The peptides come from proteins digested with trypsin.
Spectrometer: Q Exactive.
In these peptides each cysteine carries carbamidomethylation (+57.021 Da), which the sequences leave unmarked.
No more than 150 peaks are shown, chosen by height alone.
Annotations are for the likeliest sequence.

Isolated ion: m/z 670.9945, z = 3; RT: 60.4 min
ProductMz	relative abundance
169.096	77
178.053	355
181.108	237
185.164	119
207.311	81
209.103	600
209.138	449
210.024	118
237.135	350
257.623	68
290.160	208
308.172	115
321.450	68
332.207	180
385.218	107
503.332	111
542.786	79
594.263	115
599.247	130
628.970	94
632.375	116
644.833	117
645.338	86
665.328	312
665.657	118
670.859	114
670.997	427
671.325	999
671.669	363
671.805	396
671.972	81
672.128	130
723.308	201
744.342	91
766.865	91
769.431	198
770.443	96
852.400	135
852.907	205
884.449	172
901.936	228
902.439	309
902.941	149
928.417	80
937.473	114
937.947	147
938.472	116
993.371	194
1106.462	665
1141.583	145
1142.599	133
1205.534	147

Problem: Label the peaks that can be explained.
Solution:
503.332  y4+
632.375  y5+ +E
769.431  y6+ +H
385.218  y6++
884.449  y7+ +D
542.786  y9++ +TV
1141.583  y10+ +G
644.833  y11++ +F
766.865  y13++ +N(deam)E
852.400  y15++ +GN
901.936  y16++ +V
937.473  y17++ +A
209.103  b2+ +HA
308.172  b3+ +V
594.263  b6+ +GNN(deam)
723.308  b7+ +E
290.160  b3-H2O+
181.108  a2+
665.328  prec-NH3+++
645.338  y11++ iso1
665.657  prec-NH3+++ iso1
852.907  y15++ iso1
902.439  y16++ iso1
902.941  y16++ iso2

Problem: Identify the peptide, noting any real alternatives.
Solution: HAVGNN(deam)EFGTVDHERLSK (good); HAVGN(deam)NEFGTVDHERLSK (speculative)